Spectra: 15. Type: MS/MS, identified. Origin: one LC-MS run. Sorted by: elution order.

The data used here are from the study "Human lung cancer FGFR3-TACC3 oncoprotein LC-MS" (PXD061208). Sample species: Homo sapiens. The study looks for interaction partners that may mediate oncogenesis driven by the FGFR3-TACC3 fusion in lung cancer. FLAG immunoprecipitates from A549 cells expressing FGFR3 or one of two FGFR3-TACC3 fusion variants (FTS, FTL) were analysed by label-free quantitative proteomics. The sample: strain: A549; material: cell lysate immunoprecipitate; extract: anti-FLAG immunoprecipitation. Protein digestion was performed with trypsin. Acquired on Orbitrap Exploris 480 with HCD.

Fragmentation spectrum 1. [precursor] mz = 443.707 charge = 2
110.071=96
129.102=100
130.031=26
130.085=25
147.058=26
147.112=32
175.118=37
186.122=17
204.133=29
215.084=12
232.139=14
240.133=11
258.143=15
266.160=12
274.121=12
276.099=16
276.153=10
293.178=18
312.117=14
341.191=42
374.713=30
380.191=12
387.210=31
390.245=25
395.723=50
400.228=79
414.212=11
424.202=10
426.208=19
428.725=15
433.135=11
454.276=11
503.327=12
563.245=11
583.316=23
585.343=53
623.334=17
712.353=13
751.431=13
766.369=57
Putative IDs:
1. C[+71.0371]EELHGK | 90%
Protein match: Transforming acidic coiled-coil-containing protein 3 (TACC3, Q9Y6A5)
Assignments:
110.071	immonium H
129.102	y(1)-H2O+
130.085	y(1)-NH3+
147.058	a(1)+
147.112	y(1)+
186.122	y(2)-H2O+
204.133	y(2)+
276.099	a(2)+
341.191	y(3)+
380.191	internal ELH
433.135	b(3)+
454.276	y(4)+
583.316	y(5)+
712.353	y(6)+

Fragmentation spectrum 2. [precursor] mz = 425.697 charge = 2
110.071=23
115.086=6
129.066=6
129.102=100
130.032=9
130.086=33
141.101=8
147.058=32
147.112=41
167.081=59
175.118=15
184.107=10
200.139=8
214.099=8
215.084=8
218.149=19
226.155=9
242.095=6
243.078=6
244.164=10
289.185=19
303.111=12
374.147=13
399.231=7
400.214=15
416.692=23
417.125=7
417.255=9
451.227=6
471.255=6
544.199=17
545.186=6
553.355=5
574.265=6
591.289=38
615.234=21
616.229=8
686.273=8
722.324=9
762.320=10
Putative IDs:
1. QMC[+71.0371]QAAK | 90%
Protein match: Exosome RNA helicase MTR4 (MTREX, P42285)
Assignments:
129.102	y(1)-H2O+
130.086	y(1)-NH3+
147.112	y(1)+
200.139	y(2)-H2O+
218.149	y(2)+
242.095	b(2)-H2O+
243.078	b(2)-NH3+
289.185	y(3)+
303.111	internal C[+71.0371]Q
374.147	internal C[+71.0371]QA
399.231	y(4)-H2O+
400.214	y(4)-NH3+
416.692	precursor-H2O++
417.125	b(3)-NH3+
544.199	b(4)-H2O+
545.186	b(4)-NH3+
574.265	y(5)-NH3+
591.289	y(5)+
615.234	b(5)-H2O+
686.273	b(6)-H2O+
722.324	y(6)+

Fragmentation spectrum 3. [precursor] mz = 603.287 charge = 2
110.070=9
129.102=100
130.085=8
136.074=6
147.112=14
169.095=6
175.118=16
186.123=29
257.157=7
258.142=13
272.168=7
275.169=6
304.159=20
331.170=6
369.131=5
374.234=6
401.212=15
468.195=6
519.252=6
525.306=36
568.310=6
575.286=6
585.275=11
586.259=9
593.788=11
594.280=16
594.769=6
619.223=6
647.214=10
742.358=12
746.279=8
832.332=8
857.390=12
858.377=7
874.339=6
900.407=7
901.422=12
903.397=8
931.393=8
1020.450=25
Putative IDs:
1. GKYDC[+71.0371]GHVQK | 90%
Protein match: Small ribosomal subunit protein uS12m (MRPS12, O15235)
Assignments:
110.070	immonium H
129.102	y(1)-H2O+
130.085	y(1)-NH3+
136.074	immonium Y
147.112	y(1)+
169.095	b(2)-NH3+
186.123	b(2)+
257.157	y(2)-H2O+
258.142	y(2)-NH3+
275.169	y(2)+
331.170	b(3)-H2O+
369.131	internal C[+71.0371]GH
374.234	y(3)+
468.195	internal C[+71.0371]GHV
568.310	y(5)+
594.280	precursor-H2O++
594.769	precursor-NH3++
742.358	y(6)+
832.332	b(7)+
857.390	y(7)+
931.393	b(8)+
1020.450	y(8)+

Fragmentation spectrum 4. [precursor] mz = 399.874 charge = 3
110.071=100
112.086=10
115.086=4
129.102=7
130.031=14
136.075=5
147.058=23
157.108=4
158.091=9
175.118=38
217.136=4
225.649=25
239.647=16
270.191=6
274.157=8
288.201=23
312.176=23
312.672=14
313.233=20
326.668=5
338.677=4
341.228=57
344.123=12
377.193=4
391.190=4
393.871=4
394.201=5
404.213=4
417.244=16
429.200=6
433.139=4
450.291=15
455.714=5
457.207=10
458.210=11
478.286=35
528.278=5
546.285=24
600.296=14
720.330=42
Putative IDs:
1. RLAHC[+71.0371]EELR | 90%
Protein match: Eukaryotic translation initiation factor 5B (EIF5B, O60841)
Assignments:
110.071	immonium H
112.086	immonium R-NH3
157.108	y(1)-H2O+
158.091	y(1)-NH3+
175.118	y(1)+
239.647	b(4)++
270.191	b(2)+
288.201	y(2)+
313.233	a(3)+
326.668	b(5)++
341.228	b(3)+
391.190	b(6)++
393.871	precursor-H2O+++
394.201	precursor-NH3+++
417.244	y(3)+
429.200	y(6)++
433.139	internal C[+71.0371]EE
450.291	a(4)+
455.714	b(7)++
478.286	b(4)+
528.278	y(4)-H2O+
546.285	y(4)+
720.330	y(5)+

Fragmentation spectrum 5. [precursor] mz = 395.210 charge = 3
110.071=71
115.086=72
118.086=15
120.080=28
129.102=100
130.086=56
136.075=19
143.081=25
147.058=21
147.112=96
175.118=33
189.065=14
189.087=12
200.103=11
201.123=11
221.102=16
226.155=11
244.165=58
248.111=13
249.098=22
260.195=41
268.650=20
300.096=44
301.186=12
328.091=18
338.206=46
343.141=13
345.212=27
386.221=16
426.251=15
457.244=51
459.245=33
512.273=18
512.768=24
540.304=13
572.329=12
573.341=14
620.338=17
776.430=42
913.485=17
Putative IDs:
1. AAQHGVC[+71.0371]SVLK | 90%
Protein match: RRP12-like protein (RRP12, Q5JTH9)
Assignments:
110.071	immonium H
115.086	a(2)+
129.102	y(1)-H2O+
130.086	y(1)-NH3+
143.081	b(2)+
147.112	y(1)+
200.103	internal AQ
260.195	y(2)+
457.244	y(8)++
512.273	y(9)-H2O++
512.768	y(9)-NH3++
620.338	y(5)+
776.430	y(7)+
913.485	y(8)+

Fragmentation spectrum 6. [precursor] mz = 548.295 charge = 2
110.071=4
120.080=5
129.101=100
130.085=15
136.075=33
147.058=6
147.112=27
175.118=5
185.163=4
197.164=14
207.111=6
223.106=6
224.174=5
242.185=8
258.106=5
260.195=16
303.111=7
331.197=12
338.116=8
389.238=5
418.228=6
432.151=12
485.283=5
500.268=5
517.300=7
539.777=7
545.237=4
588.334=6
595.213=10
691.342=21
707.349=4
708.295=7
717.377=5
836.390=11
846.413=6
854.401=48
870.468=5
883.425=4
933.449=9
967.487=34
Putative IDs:
1. KLYC[+71.0371]QELK | 90%
Protein match: Guanine nucleotide-binding protein-like 3 (GNL3, Q9BVP2)
Assignments:
129.101	y(1)-H2O+
130.085	y(1)-NH3+
136.075	immonium Y
147.112	y(1)+
224.174	b(2)-H2O+
242.185	b(2)+
258.106	internal QE
260.195	y(2)+
303.111	internal C[+71.0371]Q
338.116	internal YC[+71.0371]
389.238	y(3)+
432.151	internal C[+71.0371]QE
500.268	y(4)-NH3+
517.300	y(4)+
539.777	precursor-NH3++
545.237	internal C[+71.0371]QEL
595.213	internal YC[+71.0371]QE
691.342	y(5)+
707.349	b(5)+
836.390	b(6)+
854.401	y(6)+
967.487	y(7)+
Likely interfering peptide: YSEEGLSPSK [z=2] - y(3)+ 331.197, y(4)+ 418.228, y(6)+ 588.334, y(7)+ 717.377, y(8)+ 846.413, y(9)+ 933.449

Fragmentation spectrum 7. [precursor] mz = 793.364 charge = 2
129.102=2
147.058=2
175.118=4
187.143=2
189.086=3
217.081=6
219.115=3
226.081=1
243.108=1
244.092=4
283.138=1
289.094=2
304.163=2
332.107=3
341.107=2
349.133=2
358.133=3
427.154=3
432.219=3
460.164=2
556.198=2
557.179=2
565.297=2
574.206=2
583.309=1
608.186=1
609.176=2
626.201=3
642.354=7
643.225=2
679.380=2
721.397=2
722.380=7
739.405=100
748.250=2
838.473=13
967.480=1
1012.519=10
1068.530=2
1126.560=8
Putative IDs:
1. SEDQNC[+71.0371]VPPLQER | 90%
Protein match: Protein PRRC2B (PRRC2B, Q5JSZ5)
Assignments:
175.118	y(1)+
189.086	a(2)+
217.081	b(2)+
243.108	internal QN
244.092	internal DQ
289.094	internal NC[+71.0371]
304.163	y(2)+
332.107	b(3)+
358.133	internal DQN
432.219	y(3)+
460.164	b(4)+
556.198	b(5)-H2O+
557.179	b(5)-NH3+
565.297	internal PPLQE
574.206	b(5)+
642.354	y(5)+
721.397	y(6)-H2O+
722.380	y(6)-NH3+
739.405	y(6)+
748.250	b(6)+
838.473	y(7)+
1012.519	y(8)+
1126.560	y(9)+

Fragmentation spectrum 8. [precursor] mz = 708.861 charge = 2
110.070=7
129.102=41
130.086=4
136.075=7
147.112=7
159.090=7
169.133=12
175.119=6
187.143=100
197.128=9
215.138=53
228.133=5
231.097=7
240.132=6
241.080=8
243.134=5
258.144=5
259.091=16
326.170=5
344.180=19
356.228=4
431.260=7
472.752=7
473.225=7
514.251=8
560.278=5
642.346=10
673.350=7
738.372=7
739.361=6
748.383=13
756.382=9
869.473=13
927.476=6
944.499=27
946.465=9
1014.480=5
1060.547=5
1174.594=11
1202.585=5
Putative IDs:
1. TLEEPVSTEKNIG | 99%
Protein match: Protein SCAF11 (SCAF11, Q99590)
Assignments:
187.143	a(2)+
197.128	b(2)-H2O+
215.138	b(2)+
228.133	internal NI
231.097	internal TE
240.132	internal EK-H2O
241.080	internal EE-H2O
243.134	internal LE
258.144	internal EK
259.091	internal EE
326.170	b(3)-H2O+
344.180	b(3)+
356.228	internal KNI
431.260	y(4)+
472.752	y(9)++
473.225	b(4)+
514.251	internal PVSTE
642.346	internal PVSTEK
738.372	b(7)-H2O+
748.383	y(7)+
756.382	b(7)+
927.476	y(9)-NH3+
944.499	y(9)+
1202.585	y(11)+

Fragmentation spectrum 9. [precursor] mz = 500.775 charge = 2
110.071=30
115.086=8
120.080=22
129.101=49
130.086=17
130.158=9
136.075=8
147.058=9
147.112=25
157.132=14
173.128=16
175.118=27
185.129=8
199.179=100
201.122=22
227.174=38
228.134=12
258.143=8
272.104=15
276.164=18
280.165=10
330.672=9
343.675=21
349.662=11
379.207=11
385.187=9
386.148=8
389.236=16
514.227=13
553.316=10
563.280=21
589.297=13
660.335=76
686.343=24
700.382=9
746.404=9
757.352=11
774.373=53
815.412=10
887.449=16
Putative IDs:
1. LLNPC[+71.0371]LEK | 90%
Protein match: Transformation/transcription domain-associated protein (TRRAP, Q9Y4A5)
Assignments:
129.101	y(1)-H2O+
130.086	y(1)-NH3+
147.112	y(1)+
199.179	a(2)+
227.174	b(2)+
228.134	internal LN
258.143	y(2)-H2O+
272.104	internal PC[+71.0371]
330.672	y(5)++
385.187	internal PC[+71.0371]L
386.148	internal NPC[+71.0371]
389.236	y(3)+
514.227	internal PC[+71.0371]LE
563.280	y(4)+
660.335	y(5)+
757.352	y(6)-NH3+
774.373	y(6)+
887.449	y(7)+

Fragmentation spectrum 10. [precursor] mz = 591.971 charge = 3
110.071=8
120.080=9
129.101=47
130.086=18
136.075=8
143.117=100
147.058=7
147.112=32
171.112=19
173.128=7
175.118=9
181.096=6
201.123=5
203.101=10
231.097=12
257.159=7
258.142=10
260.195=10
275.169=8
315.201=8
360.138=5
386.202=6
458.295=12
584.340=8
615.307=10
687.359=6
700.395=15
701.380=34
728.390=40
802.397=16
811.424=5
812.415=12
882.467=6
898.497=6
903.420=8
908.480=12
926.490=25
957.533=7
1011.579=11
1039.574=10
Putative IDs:
1. GITEEC[+71.0371]LKQPSLEQK | 90%
Protein match: Apoptotic chromatin condensation inducer in the nucleus (ACIN1, Q9UKV3)
Assignments:
129.101	y(1)-H2O+
130.086	y(1)-NH3+
143.117	a(2)+
147.112	y(1)+
171.112	b(2)+
173.128	internal SL-CO
201.123	internal SL
203.101	internal TE-CO
231.097	internal TE
257.159	y(2)-H2O+
258.142	y(2)-NH3+
275.169	y(2)+
360.138	internal TEE
386.202	y(3)-H2O+
687.359	y(11)++
701.380	y(6)+
802.397	y(13)++
811.424	y(7)-H2O+
812.415	y(7)-NH3+
957.533	y(8)+

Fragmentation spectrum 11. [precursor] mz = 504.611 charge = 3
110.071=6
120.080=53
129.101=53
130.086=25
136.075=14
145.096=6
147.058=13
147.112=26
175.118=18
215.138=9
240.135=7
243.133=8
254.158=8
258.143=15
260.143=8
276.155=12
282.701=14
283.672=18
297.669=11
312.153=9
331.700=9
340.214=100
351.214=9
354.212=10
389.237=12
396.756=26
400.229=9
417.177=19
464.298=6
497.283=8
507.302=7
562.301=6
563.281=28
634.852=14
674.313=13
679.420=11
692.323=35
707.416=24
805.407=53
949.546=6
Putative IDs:
1. DKRPPILEC[+71.0371]LEK | 90%
Protein match: Remodeling and spacing factor 1 (RSF1, Q96T23)
Assignments:
129.101	y(1)-H2O+
130.086	y(1)-NH3+
147.112	y(1)+
215.138	internal LE-CO
240.135	b(4)-H2O++
243.133	internal LE
254.158	internal RP
258.143	y(2)-H2O+
276.155	y(2)+
297.669	b(5)++
351.214	internal RPP
354.212	b(6)++
389.237	y(3)+
400.229	b(3)+
417.177	internal LEC[+71.0371]
464.298	internal RPPI
497.283	b(4)+
562.301	b(9)++
563.281	y(4)+
634.852	y(10)++
674.313	y(5)-H2O+
679.420	a(6)+
692.323	y(5)+
707.416	b(6)+
805.407	y(6)+
949.546	b(8)+

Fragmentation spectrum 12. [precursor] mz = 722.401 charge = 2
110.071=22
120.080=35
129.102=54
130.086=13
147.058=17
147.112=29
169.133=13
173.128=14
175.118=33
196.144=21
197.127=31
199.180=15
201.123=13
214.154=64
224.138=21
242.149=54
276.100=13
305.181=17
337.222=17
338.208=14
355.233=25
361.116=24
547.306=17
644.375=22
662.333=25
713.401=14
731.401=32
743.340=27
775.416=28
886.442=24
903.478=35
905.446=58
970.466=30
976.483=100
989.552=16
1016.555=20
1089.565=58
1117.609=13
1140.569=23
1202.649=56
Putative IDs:
1. QILIAC[+71.0371]SPVSSVR | 90%
Protein match: Deoxynucleotidyltransferase terminal-interacting protein 2 (DNTTIP2, Q5QJE6)
Assignments:
169.133	internal PV-CO
175.118	y(1)+
197.127	internal PV
214.154	a(2)+
224.138	b(2)-H2O+
242.149	b(2)+
337.222	b(3)-H2O+
338.208	b(3)-NH3+
355.233	b(3)+
644.375	y(6)+
713.401	b(6)+
731.401	y(7)+
905.446	y(8)+
976.483	y(9)+
1089.565	y(10)+
1202.649	y(11)+

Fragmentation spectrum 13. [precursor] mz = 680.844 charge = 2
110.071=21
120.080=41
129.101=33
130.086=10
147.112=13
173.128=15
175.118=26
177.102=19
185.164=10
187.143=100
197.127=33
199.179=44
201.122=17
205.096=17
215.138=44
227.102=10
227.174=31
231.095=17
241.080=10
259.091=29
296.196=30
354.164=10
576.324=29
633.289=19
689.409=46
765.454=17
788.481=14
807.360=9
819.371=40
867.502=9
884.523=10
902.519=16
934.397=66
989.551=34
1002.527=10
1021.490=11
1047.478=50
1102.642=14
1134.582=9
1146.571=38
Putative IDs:
1. LTVLDWQQSDR | 99%
Protein match: Transcription elongation factor, mitochondrial (TEFM, Q96QE5)
Assignments:
173.128	internal TV-CO
175.118	y(1)+
187.143	a(2)+
197.127	b(2)-H2O+
201.122	internal TV
215.138	b(2)+
296.196	b(3)-H2O+
633.289	y(5)+
819.371	y(6)+
934.397	y(7)+
1047.478	y(8)+

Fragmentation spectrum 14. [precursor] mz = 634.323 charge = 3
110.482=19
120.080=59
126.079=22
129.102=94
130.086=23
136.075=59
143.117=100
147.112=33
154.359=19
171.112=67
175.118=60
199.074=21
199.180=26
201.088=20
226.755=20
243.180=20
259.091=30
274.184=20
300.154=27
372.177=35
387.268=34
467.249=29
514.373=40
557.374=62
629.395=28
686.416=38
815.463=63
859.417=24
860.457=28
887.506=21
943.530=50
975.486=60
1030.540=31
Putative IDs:
1. EELIAELQDC[+71.0371]EGLIVR | 90%
Protein match: D-3-phosphoglycerate dehydrogenase (PHGDH, O43175)
Assignments:
175.118	y(1)+
259.091	b(2)+
274.184	y(2)+
300.154	internal EGL
372.177	b(3)+
387.268	y(3)+
467.249	b(4)-H2O+
557.374	y(5)+
686.416	y(6)+
860.457	y(7)+
975.486	y(8)+

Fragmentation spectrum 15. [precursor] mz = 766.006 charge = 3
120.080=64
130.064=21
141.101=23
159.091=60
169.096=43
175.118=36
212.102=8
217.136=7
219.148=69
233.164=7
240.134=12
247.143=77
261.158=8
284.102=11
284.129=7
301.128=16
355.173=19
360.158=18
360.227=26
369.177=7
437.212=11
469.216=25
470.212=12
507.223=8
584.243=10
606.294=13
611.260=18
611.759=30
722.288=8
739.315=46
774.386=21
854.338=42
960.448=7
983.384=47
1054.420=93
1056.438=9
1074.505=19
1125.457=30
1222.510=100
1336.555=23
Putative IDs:
1. VFLMDPAWNPAAEDQC[+71.0371]FDR | 90%
Protein match: Helicase-like transcription factor (HLTF, Q14527)
Assignments:
120.080	immonium F
141.101	internal PA-CO
159.091	immonium W
169.096	internal PA
175.118	y(1)+
212.102	internal NP
219.148	a(2)+
233.164	internal FL-CO
240.134	internal PAA
247.143	b(2)+
261.158	internal FL
301.128	internal WN
355.173	internal PAW
360.158	internal LMD
360.227	b(3)+
369.177	internal PAAE
437.212	y(3)+
469.216	internal PAWN
507.223	internal FLMD
606.294	b(5)+
611.260	y(4)+
611.759	y(10)++
722.288	y(5)-NH3+
739.315	y(5)+
774.386	b(7)+
854.338	y(6)+
983.384	y(7)+
1054.420	y(8)+
1074.505	b(9)+
1125.457	y(9)+
1222.510	y(10)+
1336.555	y(11)+